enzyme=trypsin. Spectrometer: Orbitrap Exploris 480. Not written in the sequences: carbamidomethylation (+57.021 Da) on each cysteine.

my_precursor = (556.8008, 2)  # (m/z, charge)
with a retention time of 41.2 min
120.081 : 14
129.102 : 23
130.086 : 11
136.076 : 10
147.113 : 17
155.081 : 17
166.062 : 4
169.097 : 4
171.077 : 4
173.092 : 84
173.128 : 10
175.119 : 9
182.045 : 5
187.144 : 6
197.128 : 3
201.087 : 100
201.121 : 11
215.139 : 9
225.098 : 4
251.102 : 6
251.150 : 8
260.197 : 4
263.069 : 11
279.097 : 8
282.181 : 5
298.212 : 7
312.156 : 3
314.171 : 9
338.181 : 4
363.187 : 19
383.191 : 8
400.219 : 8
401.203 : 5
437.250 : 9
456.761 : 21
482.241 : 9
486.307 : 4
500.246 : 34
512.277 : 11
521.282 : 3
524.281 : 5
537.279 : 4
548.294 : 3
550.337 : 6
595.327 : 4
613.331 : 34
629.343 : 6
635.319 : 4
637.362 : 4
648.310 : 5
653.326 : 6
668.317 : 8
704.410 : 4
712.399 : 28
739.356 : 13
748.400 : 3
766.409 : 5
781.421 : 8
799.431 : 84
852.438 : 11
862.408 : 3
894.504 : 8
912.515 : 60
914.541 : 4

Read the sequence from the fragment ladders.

Precursor m/z 556.8008, charge 2+, neutral mass 1111.587 Da.

Take water plus a proton (19.018) as the start and read the y series from the C-terminus:
y1 147.113: +128.095 = K
y3 363.187: +216.074 = tentatively D + T, or E + S, order unknown
y4 500.246: +137.059 = H
y5 613.331: +113.085 = L/I
y6 712.399: +99.068 = V
y7 799.431: +87.032 = S
y8 912.515: +113.084 = L/I
Step from the last y ion to MH+: 200.08 = tentatively A + E, order unknown

b ions, from the N-terminus, starting at a proton (1.007):
b2 201.087: +200.080 = tentatively A + E, order unknown
b3 314.171: +113.084 = L/I
b4 401.203: +87.032 = S

These singly charged ions give only part of the sequence: [200.080 Da]LSVLH[216.074 Da]K. I and L are not distinguished.

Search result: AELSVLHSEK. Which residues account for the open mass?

AE weighs 200.080, for the gap of 200.080.
SE weighs 216.075, for the gap of 216.074.
The whole peptide comes to 1111.587 Da, against 1111.587 measured.

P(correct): 99%
What each peak is: 147.113: y1, 363.187: y3, 500.246: y4, 613.331: y5, 712.399: y6, 799.431: y7, 400.219: y7(2+), 912.515: y8, 456.761: y8(2+), 521.282: y9(2+), 201.087: b2, 314.171: b3, 401.203: b4, 129.102: y1-H2O, 130.086: y1-NH3, 781.421: y7-H2O, 894.504: y8-H2O, 512.277: y9-H2O(2+), 383.191: b4-H2O, 173.092: a2, 173.128: internal LS-CO, 201.121: internal LS, 225.098: internal HS, 251.150: internal LH, 338.181: internal LHS, 437.250: internal SVLH